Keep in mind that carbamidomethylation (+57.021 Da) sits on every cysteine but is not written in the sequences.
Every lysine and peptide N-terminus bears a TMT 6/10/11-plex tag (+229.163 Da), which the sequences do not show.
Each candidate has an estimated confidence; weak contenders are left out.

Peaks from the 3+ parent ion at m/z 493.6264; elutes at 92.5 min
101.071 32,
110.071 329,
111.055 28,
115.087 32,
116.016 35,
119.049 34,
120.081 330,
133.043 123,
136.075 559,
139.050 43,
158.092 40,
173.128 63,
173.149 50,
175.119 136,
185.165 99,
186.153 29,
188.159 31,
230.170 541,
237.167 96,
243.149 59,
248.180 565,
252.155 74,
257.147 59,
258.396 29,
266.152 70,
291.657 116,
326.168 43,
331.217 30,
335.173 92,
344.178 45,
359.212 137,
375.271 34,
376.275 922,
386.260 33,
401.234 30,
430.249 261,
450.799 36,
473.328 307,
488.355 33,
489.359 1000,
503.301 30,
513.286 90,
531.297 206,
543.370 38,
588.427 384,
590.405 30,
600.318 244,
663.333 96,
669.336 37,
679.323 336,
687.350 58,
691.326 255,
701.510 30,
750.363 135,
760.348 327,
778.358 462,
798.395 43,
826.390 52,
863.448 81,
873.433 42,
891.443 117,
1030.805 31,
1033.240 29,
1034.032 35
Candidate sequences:
  EATCSLVLK (prob. 0.99)
Formula: C59[13C]8H117N13[15N]2O19S; Theoretical neutral mass: 1477.8580 Da; Error: -0.4 ppm; Cleavages seen: 8 of 8; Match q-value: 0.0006; Source protein: Follistatin-related protein 3 (Fstl3, Q9EQC7); Taxon: Mus musculus; Observed mass: 1477.857 Da
Fragment assignments: 133.043 [C(cam) immonium], 230.170 [cleaved tag], 331.217 [a1], 359.212 [b1], 376.275 [y1], 386.260 [y5-NH3(2+)], 430.249 [b2], 489.359 [y2], 503.301 [a3], 513.286 [b3-H2O], 531.297 [b3], 588.427 [y3], 663.333 [a4], 691.326 [b4], 701.510 [y4], 750.363 [a5], 760.348 [b5-H2O], 778.358 [b5], 863.448 [a6], 873.433 [b6-H2O], 891.443 [b6]

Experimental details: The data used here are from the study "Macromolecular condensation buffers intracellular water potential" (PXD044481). The sample was sourced from Mus musculus. Primary mouse lung fibroblasts were adapted for two weeks to different temperatures and medium osmolarities to study proteome and phosphoproteome adaptation to changes in water potential. Ten samples (five conditions in duplicate) were TMT-labelled, pooled and fractionated. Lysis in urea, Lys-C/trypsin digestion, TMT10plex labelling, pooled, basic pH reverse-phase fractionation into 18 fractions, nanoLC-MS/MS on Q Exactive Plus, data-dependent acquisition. Recorded for this sample: material: primary lung fibroblasts; tmt channels: control, hypoosmotic, hyperosmotic, low temperature, high temperature (duplicates) mixed in one run. Proteins were cut into peptides with trypsin. Precursors were fragmented using HCD.